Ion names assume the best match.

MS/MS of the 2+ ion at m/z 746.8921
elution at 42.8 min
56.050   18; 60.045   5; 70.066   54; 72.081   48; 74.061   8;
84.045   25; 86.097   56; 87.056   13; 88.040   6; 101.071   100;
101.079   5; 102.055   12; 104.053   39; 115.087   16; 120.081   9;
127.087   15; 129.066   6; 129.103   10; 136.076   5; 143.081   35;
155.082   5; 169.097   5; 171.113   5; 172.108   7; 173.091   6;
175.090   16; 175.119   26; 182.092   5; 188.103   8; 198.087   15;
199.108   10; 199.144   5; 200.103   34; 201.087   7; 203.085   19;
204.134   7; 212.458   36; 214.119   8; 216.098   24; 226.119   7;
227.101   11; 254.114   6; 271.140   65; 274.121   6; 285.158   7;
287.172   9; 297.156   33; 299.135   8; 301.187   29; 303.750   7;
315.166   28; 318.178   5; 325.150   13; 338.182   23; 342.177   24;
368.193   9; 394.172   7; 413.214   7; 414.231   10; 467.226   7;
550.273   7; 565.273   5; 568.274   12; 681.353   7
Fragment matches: y1 +R at 175.119 | y2 +Y at 338.182 | y3 +E at 467.226 | y4 +T at 568.274 | y5 +I at 681.353 | b2 +AA at 143.081 | b3 +Q at 271.140 | b4 +A at 342.177 | b5 +A at 413.214 | b3-NH3 at 254.114 | b4-NH3 at 325.150 | a2 at 115.087 | immonium T at 74.061 | immonium E-H2O at 84.045 | immonium L/I at 86.097 | immonium Q at 101.071 | immonium E at 102.055 | immonium Y at 136.076
Likeliest peptide: AAQAATGLQITEYR
Assignment confidence: confident, 99%
Modifications: none; Elemental formula: C64H105N19O22; Intensity explained: 41%; Cleavages seen: 9 of 13; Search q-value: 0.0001; Order not fixed by the main ion series: T6-Q9

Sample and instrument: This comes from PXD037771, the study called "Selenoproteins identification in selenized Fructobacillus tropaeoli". The sample analysed here came from Fructobacillus tropaeoli. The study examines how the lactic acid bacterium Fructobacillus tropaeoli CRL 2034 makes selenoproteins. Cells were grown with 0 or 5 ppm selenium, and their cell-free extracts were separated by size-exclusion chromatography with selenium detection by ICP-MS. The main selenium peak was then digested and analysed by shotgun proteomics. Conditions of this sample: strain: CRL 2034; material: cell-free extract; medium: MRSf; time: 24 h growth; extract: size-exclusion chromatography selenium peak fraction, trypsin digest. Protein digestion was performed with trypsin. Instrument: Q Exactive HF; fragmentation: HCD.